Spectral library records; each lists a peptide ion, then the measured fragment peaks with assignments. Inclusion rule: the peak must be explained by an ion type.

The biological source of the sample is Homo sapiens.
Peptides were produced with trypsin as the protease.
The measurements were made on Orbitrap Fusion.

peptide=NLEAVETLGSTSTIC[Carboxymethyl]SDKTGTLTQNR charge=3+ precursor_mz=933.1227
1221.108[24] <y23++>;
1220.636[13] <y11>;
1185.577[25] <y22++>;
1136.050[55] <y21++>;
1127.027[16] <y21-H2O++>;
1071.524[46] <y20++>;
1021.007[29] <y19++>;
1018.565[10] <y9>;
964.460[100] <y18++>;
955.953[14] <y18-NH3++>;
935.948[34] <y17++>;
890.469[16] <y8>;
841.912[18] <y15++>;
789.433[20] <y7>;
527.284[14] <b5>;
428.216[46] <b4>;
411.189[9] <b4-NH3>;
357.179[42] <b3>;
340.152[15] <b3-NH3>;
314.171[9] <int(LEA)>;
228.135[69] <b2>;
211.110[12] <b2-NH3>;
200.140[56] <a2>;
175.118[8] <y1>
Match confidence: firm, 99%